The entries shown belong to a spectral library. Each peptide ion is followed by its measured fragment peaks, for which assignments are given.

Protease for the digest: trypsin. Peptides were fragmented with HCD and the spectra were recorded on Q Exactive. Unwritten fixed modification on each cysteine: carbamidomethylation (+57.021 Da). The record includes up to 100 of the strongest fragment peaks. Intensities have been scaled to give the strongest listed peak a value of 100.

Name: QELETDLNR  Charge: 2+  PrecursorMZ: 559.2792
```text
84.045: 16 <immonium E-H2O>
84.082: 15
86.097: 100 <immonium L/I>
87.056: 8 <immonium N>
96.870: 4
96.877: 5
101.072: 38 <a1+>
102.056: 18 <immonium E>
110.072: 7
115.087: 6
120.081: 12
129.066: 7
129.103: 41
130.086: 7
136.076: 22
141.102: 6
143.082: 6
143.118: 10
147.077: 5
147.113: 15
155.082: 6
155.118: 7
157.134: 4
158.093: 6 <y1-NH3+>
159.077: 8
171.113: 6
172.108: 11
173.092: 5
173.129: 5
175.071: 4
175.119: 35 <y1+>
183.112: 6
185.092: 4
185.129: 5
186.088: 17
186.123: 5
197.129: 6
199.181: 16
200.103: 6
200.140: 64
201.124: 11
204.135: 6
212.103: 7
213.087: 7
214.119: 4
215.139: 6
216.098: 6
218.150: 5
227.177: 6
228.135: 18
230.114: 6 <a2+>
240.098: 10 <b2-H2O+>
241.082: 4 <b2-NH3+>
242.078: 8
242.150: 14
243.134: 11
244.166: 6
258.109: 6 <b2+>
258.145: 5
260.087: 7
260.160: 6
285.155: 6
299.172: 10
311.172: 4
313.188: 4
314.136: 9
339.167: 4
345.176: 4
353.183: 4 <b3-H2O+>
354.167: 6 <b3-NH3+>
382.209: 5
402.246: 9 <y3+>
416.255: 4
422.216: 4 <y7-NH3++>
427.233: 4
489.281: 10
493.261: 4
497.192: 4
505.704: 9
506.198: 5
507.798: 5
517.275: 7 <y4+>
541.265: 10
541.775: 5
542.258: 4
549.769: 5
550.274: 42 <parent-H2O++>
618.322: 19 <y5+>
632.322: 4
636.827: 4
658.361: 6
684.406: 4
729.349: 5 <y6-H2O+>
730.837: 4
745.396: 14
746.388: 8
747.365: 14 <y6+>
788.389: 4
860.449: 13 <y7+>
889.443: 14
```
Confidence: high